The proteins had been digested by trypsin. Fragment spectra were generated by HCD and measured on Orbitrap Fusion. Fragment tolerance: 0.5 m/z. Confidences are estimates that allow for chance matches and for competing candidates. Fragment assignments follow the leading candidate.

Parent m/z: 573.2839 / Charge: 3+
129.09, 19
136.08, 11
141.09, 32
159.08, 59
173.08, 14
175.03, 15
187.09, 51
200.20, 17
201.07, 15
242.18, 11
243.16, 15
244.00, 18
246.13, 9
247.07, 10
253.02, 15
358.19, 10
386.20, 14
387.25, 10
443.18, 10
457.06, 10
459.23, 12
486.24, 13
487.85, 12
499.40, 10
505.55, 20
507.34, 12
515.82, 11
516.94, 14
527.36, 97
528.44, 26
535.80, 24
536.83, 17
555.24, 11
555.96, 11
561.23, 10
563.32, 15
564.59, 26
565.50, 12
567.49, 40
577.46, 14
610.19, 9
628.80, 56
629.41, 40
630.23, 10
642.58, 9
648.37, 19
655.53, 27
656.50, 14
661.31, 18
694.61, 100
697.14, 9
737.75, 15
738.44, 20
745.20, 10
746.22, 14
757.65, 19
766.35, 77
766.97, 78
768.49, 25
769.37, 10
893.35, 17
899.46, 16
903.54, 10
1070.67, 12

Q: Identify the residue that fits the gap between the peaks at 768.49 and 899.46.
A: A difference of 130.97 is observed; it matches methionine (M), residue mass 131.04.

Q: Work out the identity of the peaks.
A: 159.08 (a2), 175.03 (y1), 187.09 (b2), 244.00 (b3), 246.13 (y2), 507.34 (y9^2+), 527.36 (y5), 528.44 (y5 iso1), 535.80 (y10^2+), 567.49 (parent-H2O^3+), 628.80 (y12^2+), 648.37 (b7), 655.53 (y6), 656.50 (y6 iso1), 694.61 (y13^2+), 766.35 (y15^2+), 768.49 (y7), 769.37 (y7 iso1), 899.46 (y8), 1070.67 (y10)

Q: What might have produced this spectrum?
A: GEGSMDAGNMLKPALAR
Reliability: very strong

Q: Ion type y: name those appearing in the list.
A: y1, y2, y5, y6, y7, y8, y9, y10, y12, y13 and y15.

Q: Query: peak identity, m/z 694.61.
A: The peak at m/z 694.61 is the ion y13^2+, which here means the last 13 residues (MDAGNMLKPALAR), charge 2+.

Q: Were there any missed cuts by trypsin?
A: Zero.

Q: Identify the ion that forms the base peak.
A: The peak at m/z 694.61 is assigned to y13^2+, which represents the last 13 residues (MDAGNMLKPALAR), charge 2+.